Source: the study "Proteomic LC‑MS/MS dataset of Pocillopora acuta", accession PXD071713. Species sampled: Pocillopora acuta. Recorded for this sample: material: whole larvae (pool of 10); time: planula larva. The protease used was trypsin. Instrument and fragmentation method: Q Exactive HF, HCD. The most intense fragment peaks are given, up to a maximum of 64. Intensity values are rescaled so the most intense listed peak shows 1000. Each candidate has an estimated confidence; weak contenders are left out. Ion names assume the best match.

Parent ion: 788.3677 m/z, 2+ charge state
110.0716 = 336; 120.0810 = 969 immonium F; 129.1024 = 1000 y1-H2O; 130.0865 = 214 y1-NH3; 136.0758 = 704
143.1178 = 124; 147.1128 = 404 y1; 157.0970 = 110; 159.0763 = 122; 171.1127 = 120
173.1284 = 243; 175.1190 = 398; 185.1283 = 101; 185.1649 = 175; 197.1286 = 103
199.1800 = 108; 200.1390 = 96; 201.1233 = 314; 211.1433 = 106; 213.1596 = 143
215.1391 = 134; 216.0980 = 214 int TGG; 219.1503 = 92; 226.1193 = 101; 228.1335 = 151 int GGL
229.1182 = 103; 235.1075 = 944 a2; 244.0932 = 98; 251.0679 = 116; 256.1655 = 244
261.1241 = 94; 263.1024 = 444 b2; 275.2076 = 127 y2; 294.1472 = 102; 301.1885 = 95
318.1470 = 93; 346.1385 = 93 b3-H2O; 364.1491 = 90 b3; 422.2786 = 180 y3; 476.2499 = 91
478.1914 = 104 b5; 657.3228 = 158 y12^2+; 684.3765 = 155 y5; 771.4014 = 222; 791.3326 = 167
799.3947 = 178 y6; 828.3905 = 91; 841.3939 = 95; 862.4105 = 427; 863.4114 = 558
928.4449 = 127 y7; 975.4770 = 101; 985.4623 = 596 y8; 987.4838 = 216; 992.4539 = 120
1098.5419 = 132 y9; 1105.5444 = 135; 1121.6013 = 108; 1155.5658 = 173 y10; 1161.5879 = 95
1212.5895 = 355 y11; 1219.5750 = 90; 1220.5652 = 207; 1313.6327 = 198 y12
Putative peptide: DFTGGLGEDFDFKK 99%
Mods: none | Formula: C72H102N16O24 | Error: -2.8 ppm | Matched intensity: 49% | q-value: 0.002